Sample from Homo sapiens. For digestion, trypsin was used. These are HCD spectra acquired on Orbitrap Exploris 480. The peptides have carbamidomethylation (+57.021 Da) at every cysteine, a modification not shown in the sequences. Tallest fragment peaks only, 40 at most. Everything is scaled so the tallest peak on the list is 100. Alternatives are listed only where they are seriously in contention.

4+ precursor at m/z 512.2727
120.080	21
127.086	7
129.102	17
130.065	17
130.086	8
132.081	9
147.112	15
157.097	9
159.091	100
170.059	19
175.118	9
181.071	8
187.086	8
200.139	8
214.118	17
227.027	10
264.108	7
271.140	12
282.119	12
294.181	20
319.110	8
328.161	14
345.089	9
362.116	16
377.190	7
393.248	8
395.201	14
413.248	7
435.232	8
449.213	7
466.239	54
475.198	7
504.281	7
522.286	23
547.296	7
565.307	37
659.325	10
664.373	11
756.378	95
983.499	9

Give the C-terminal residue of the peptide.
R, that is, arginine.

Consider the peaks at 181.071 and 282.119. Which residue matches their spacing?
Taking the difference yields 101.048, in agreement with threonine (T), residue mass 101.048.

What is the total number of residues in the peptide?
A total of 18 residues.

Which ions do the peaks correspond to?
[(175.12, "y1"), (435.23, "y3"), (659.33, "y5"), (756.38, "y6"), (983.50, "y8"), (181.07, "b1"), (282.12, "b2"), (395.20, "b3"), (466.24, "b4"), (565.31, "b5"), (664.37, "b6"), (264.11, "b2-H2O"), (377.19, "b3-H2O"), (547.30, "b5-H2O"), (129.10, "int GV-CO"), (157.10, "int GV"), (214.12, "int VN"), (271.14, "int GVN"), (328.16, "int GGVN"), (159.09, "imm. W")]

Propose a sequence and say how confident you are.
(carb)-HTIAVVWGGVNIPHSPYR
Estimated confidence: 85%

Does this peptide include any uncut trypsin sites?
Zero.

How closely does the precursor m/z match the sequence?
Calc. m/z 512.2722, error +1.1 ppm.

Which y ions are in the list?
y1, y3, y5, y6 and y8.